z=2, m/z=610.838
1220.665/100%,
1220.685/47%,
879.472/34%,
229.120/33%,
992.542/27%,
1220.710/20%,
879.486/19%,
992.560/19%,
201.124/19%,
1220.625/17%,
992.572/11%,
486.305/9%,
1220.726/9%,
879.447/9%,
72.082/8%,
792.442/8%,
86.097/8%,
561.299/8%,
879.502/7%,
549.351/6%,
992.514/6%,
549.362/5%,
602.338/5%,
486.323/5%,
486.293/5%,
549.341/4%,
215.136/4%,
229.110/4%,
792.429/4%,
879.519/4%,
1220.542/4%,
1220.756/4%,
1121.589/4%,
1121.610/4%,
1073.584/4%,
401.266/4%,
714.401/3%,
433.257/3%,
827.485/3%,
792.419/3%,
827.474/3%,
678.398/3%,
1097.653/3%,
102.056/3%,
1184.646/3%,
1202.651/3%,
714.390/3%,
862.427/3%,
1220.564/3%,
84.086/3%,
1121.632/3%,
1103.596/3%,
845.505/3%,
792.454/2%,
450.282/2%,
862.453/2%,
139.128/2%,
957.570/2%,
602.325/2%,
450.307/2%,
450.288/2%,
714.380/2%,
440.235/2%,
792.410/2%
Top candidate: VEISNEVRKF
Confidence in the match: high, 99%
Explained intensity: 48% | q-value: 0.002 | Species: Homo sapiens
Assigned peaks:
mz,ion
72.08,Imm-V
86.10,Imm-L/I
102.06,Imm-E
201.12,a2+
229.12,b2+
433.26,y3-NH3+
440.24,y7++
450.28,y3+
549.35,y4+
561.30,y9++
602.33,precursor-NH3++
678.40,y5+
792.44,y6+
862.45,y7-NH3+
879.47,y7+
992.56,y8+
1103.60,y9-H2O+
1121.59,y9+
1220.67,precursor+

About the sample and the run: The material is from Homo sapiens. Non-denaturing cell lysis, MHC class I immunoaffinity purification with pan-HLA class I antibody W6/32, acid elution of peptides, fractionation into 9 peptide pools per line; DDA on a SCIEX TripleTOF 5600+. The spectra come from peptides that were not subjected to protease digestion. Instrument of acquisition: TripleTOF 5600.